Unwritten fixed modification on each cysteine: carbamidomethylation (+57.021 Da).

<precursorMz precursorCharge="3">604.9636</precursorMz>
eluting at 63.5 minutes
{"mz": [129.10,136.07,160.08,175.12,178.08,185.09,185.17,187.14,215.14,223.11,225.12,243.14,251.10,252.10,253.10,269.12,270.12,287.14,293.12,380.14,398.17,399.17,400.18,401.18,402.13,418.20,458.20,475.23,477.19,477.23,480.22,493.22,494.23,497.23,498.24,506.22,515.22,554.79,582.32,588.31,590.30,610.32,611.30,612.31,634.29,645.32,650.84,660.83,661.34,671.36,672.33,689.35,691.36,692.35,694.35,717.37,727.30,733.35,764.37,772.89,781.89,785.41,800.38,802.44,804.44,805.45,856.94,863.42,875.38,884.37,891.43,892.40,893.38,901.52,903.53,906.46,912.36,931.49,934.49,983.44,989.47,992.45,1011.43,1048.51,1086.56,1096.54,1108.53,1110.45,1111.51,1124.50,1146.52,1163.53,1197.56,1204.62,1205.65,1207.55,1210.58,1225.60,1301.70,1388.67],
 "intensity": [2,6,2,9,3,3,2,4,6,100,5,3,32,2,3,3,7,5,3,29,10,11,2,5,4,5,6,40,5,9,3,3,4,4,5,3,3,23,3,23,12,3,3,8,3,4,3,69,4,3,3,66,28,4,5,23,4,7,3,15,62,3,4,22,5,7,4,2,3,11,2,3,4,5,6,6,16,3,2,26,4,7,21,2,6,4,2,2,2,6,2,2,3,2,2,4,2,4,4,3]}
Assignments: 223.11 a2 | 660.83 y10^2 | 781.89 y12^2 | 475.23 b4-H2O | 251.10 b2 | 380.14 b3 | 717.37 y11^2 | 772.89 y12-H2O^2 | 175.12 y1 | 136.07 Imm-Y | 611.30 y9^2 | 493.22 b4
Candidate: YSELVGQM[+15.9949]TDRWRR [0.90]
Mods: oxidation on M8; Calculated monoisotopic mass: 1811.8737 Da; Error: -2.6 ppm; Explained intensity: 41%; Bond coverage: 5 of 13; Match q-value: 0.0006; Precursor neutral mass: 1811.869 Da

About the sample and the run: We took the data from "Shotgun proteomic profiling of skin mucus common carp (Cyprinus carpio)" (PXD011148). Sample species: Cyprinus carpio. Sample details: material: skin mucus; treatment: Ichthyophthirius multifiliis exposure by cohabitation; time: 1 day post-exposure; group: exposed 1 day. Digestion protease: trypsin. Analysis was carried out on TripleTOF 5600.